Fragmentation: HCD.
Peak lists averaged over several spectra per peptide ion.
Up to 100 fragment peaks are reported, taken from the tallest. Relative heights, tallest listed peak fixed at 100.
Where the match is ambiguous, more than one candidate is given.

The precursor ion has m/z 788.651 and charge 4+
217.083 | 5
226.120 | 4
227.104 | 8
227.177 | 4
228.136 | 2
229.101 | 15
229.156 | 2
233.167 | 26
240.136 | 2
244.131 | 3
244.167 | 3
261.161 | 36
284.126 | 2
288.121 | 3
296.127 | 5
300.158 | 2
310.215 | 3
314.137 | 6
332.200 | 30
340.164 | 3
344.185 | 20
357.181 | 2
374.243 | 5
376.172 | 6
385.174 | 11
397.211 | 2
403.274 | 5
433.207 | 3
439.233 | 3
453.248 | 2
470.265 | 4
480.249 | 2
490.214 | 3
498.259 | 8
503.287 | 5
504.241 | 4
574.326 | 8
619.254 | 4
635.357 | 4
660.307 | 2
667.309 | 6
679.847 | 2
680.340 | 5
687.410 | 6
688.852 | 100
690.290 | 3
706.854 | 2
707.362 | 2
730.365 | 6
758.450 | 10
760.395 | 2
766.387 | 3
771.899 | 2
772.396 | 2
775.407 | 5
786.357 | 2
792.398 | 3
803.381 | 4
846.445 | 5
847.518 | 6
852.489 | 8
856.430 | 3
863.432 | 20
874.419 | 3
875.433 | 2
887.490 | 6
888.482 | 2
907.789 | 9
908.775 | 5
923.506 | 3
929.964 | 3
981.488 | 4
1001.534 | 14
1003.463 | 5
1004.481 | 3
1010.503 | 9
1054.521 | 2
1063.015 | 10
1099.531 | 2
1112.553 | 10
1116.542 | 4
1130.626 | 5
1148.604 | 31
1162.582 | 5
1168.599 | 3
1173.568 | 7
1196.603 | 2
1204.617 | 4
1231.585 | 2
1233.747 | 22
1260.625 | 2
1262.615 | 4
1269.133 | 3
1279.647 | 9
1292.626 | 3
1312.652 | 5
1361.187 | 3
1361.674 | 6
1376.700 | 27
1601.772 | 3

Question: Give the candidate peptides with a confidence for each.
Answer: FLAVPSEALVYTMKGDQKYFPVYANDGK
P(correct): 99%

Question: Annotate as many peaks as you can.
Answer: 233.167 a2 | 261.161 b2 | 288.121 SEA internal | 296.127 PSE-H2O internal | 314.137 PSE internal | 332.200 b3 | 385.174 PSEA internal | 433.207 y4 | 439.233 KYF internal | 498.259 PSEAL internal | 504.241 y5 | 660.307 PVYAND internal | 667.309 y6 | 706.854 y12-NH3 2+ | 707.362 y12-NH3 2+ isotope | 766.387 y7 | 856.430 y15-H2O 2+ | 863.432 y8 | 875.433 y23 3+ | 907.789 y24 3+ | 981.488 y17 2+ | 1010.503 y9 | 1063.015 y18 2+ | 1112.553 y19 2+ | 1173.568 y10 | 1204.617 y21 2+ | 1260.625 y22-NH3 2+ | 1269.133 y22 2+ | 1312.652 y23 2+ | 1361.187 y24 2+ | 1361.674 y24 2+ isotope | 1601.772 y14

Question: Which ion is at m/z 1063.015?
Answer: m/z 1063.015 represents y18 2+, namely the last 18 residues (YTMKGDQKYFPVYANDGK), charge 2+.

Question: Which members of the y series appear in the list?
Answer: y4, y5, y6, y7, y8, y9, y10, y14, y17, y18, y19, y21, y22, y23 and y24.

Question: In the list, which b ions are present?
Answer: b2 and b3.